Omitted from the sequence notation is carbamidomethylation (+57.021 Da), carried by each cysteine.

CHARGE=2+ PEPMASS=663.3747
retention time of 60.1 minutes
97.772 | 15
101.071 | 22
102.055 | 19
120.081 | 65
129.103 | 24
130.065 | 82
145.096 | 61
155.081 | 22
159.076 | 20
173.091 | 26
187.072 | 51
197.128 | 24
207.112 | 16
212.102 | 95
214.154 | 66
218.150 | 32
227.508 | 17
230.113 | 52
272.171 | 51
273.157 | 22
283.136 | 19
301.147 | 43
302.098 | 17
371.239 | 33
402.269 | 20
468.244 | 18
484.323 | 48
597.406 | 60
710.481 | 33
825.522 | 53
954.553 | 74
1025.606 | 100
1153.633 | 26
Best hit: ATGAAEDLLIVRP 99%
Mods: none; Molecular formula: C58H100N16O19; Precursor error: -0.2 ppm; Matched intensity: 63%; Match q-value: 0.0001; From protein: Alpha-2-macroglobulin (yfhM, P76578); Organism: Escherichia coli; Precursor neutral mass: 1324.735 Da; Order taken from the database: A1-T2, R12-P13
Fragment ions: {"102.06": "E immonium", "145.10": "a2", "155.08": "b2-H2O", "159.08": "internal TG", "173.09": "b2", "212.10": "b3-H2O", "230.11": "b3", "272.17": "y2", "273.16": "a4", "283.14": "b4-H2O", "301.15": "b4", "371.24": "y3", "484.32": "y4", "597.41": "y5", "710.48": "y6", "825.52": "y7", "954.55": "y8", "1025.61": "y9"}

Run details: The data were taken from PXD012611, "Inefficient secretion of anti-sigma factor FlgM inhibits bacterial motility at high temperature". Taxon: Escherichia coli. Sample details: run type: fraction series; material: cells; pool: peptides of all growth temperatures (37°C and 42°C); extract: high pH reversed-phase peptide fraction. For digestion, trypsin was used. Instrument: Q Exactive.